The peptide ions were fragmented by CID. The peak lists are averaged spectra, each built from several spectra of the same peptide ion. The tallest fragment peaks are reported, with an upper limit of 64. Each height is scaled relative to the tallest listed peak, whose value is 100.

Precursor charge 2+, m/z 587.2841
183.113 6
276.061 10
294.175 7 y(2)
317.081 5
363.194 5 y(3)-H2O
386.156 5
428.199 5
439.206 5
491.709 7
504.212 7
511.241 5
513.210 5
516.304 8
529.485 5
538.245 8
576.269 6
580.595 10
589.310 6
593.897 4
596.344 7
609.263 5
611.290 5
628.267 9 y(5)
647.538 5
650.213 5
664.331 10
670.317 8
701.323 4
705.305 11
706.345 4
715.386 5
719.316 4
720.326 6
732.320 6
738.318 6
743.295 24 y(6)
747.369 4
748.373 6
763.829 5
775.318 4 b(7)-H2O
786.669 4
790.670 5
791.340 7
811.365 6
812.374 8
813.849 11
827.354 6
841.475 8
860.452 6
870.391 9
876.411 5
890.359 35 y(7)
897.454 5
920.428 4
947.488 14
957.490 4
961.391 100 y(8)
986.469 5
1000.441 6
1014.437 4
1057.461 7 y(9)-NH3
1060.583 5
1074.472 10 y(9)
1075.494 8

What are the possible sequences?
VIAFDC(+57.02)SSFK
Match confidence: 99%

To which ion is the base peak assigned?
The ion at m/z 961.391 is y(8), corresponding to the last 8 residues (AFDCSSFK), charge 1+.